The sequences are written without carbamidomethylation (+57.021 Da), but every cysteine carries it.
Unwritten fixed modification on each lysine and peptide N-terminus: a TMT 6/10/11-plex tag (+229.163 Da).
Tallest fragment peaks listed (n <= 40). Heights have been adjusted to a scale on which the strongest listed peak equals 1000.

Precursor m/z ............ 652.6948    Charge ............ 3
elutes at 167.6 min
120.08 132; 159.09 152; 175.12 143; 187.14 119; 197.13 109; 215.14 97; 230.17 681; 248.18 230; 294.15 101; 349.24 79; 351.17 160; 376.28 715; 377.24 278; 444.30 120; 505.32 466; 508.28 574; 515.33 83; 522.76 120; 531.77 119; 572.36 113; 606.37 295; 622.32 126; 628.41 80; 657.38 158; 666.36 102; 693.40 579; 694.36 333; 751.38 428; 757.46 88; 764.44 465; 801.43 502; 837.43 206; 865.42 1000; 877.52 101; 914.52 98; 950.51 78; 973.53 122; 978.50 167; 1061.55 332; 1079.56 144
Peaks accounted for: y1 +K = 376.28, y2 +E = 505.32, y3 +T = 606.37, y4 +S = 693.40, y5 +A = 764.44, y6 +L = 877.52, b1 +F = 377.24, b2 +M = 508.28, b3 +W = 694.36, b4 +G = 751.38, b5 +N = 865.42, b6 +L = 978.50, b7 +T = 1079.56, b7-H2O = 1061.55, a1 = 349.24, a3 = 666.36, a5 = 837.43, a6 = 950.51, internal-LT-CO = 187.14, internal-LT-H2O = 197.13, internal-LT = 215.14, F immonium = 120.08, W immonium = 159.09, cleaved tag = 230.17
Possible sequences:
1. FMWGNLTLASTEK, probability 0.99
Modifications: only the fixed ones; Bond coverage: 12 of 12; From protein: Next to BRCA1 gene 1 protein (NBR1, Q14596); Position in protein: 414-426; Taxon: Homo sapiens; Measured neutral mass: 1955.063 Da; Stretches of unproven order: none

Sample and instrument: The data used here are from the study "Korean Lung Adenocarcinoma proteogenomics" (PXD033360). Sample: Homo sapiens. Sample details: material: lung tissue; clinical group: never-smoker lung adenocarcinoma without EGFR or ALK alteration; extract: tryptic peptides, high-pH reversed-phase fraction, global proteome; fraction: 3. The peptides come from proteins digested with trypsin. For these measurements the instrument was Q Exactive and fragmentation was done by HCD.